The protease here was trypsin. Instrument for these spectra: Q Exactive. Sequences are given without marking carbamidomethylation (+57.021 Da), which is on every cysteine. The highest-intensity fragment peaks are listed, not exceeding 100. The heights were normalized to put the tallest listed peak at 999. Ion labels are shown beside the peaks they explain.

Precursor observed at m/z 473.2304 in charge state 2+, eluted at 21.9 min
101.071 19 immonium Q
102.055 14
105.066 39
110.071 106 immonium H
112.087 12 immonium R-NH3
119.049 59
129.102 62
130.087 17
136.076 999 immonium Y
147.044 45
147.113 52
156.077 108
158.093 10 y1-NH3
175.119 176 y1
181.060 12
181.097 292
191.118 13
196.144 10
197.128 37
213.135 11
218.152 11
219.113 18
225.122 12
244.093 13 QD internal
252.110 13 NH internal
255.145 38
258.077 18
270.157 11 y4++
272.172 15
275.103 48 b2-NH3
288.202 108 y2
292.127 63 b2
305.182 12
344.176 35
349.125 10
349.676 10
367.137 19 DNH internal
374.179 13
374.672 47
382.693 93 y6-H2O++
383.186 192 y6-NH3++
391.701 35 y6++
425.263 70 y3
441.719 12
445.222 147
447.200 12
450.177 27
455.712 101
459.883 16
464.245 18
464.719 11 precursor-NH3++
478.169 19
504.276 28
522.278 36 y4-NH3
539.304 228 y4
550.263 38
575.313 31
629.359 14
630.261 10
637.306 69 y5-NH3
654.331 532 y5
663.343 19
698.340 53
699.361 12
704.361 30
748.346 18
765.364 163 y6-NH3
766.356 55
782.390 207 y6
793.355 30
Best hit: YQDNHLR [almost certain]
Modified residues: none | Molecular formula: C40H60N14O13 | Error: -0.2 ppm | Bonds covered: 6 of 6